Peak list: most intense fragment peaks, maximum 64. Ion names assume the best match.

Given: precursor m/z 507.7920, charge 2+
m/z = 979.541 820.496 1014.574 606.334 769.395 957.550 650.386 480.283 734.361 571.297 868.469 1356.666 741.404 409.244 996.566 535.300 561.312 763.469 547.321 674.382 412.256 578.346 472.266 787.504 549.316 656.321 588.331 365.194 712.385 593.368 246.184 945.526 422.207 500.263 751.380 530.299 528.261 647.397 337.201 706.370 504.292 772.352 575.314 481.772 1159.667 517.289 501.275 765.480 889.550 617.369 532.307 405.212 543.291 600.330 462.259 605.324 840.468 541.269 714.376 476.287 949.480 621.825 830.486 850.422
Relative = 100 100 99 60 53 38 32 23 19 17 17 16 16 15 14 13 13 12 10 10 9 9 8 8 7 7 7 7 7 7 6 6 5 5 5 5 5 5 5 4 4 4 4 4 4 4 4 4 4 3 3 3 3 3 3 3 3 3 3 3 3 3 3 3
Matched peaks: 246.184 is y2 +VK, 409.244 is y3 +Y, 480.283 is y4 +A, 593.368 is y5 +L, 650.386 is y6 +G, 763.469 is y7 +L, 820.496 is y8 +G, 957.550 is y9 +H, 365.194 is b4, 422.207 is b5 +G, 535.300 is b6 +L, 606.334 is b7 +A, 769.395 is b8 +Y, 868.469 is b9 +V, 517.289 is b6-H2O, 588.331 is b7-H2O, 751.380 is b8-H2O, 337.201 is a4, 741.404 is a8, 840.468 is a9, 1014.574 is p, 405.212 is internal GLAY
Assignment: GHGLGLAYVK
Probability correct: 99%
Lower-ranked matches: none in contention
Calculated monoisotopic mass: 1013.5658 Da
Intensity explained: 60%
Bonds covered: 9 of 9
Precursor neutral mass: 1013.569 Da
Order not fixed by the main ion series: none

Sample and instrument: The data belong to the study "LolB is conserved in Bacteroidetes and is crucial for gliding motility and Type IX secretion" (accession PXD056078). Sampled organism(s): Flavobacterium johnsoniae. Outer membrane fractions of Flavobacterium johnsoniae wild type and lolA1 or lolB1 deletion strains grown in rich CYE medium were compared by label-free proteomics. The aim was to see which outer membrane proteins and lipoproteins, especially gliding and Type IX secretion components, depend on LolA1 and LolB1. Digestion of the proteins employed trypsin. Spectra from timsTOF Pro.